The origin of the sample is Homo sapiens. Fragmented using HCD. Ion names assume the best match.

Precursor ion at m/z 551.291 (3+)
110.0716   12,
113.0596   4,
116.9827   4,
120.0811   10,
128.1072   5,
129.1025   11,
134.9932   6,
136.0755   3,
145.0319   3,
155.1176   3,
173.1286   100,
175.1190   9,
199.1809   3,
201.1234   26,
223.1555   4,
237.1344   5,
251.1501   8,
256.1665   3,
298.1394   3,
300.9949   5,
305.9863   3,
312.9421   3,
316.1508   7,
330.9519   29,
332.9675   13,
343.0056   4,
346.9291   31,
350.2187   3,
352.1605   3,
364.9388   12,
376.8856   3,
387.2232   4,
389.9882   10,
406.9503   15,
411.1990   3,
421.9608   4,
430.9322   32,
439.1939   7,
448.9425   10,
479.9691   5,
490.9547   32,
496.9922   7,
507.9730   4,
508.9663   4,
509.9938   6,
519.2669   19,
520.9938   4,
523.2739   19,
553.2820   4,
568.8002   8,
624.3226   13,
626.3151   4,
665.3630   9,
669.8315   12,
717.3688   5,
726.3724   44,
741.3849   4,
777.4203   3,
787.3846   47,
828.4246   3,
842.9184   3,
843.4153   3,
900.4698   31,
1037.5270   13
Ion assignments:
110.0716  imm. H
136.0755  imm. Y
173.1286  a2
175.1190  y1
201.1234  b2
223.1555  HL-CO internal
237.1344  VH internal
251.1501  HL internal
298.1394  LSD-H2O internal
316.1508  LSD internal
350.2187  VHL internal
352.1605  DVH internal
439.1939  SDVH internal
519.2669  y8++
523.2739  y4
568.8002  y9++
624.3226  y5
626.3151  y10++
669.8315  y11++
717.3688  y12-H2O++
726.3724  y12++
787.3846  y6
900.4698  y7
1037.5270  y8
Sequence: TVLSDVHLYTPNHR
Match probability: 0.99
Also possible: n/a
Explained intensity: 56%
From protein: Methyltransferase-like protein 22 (METTL22, Q9BUU2)
Organism: Homo sapiens
Measured neutral mass: 1650.851 Da
Order not shown by the fragments: T1-V2, P11-H13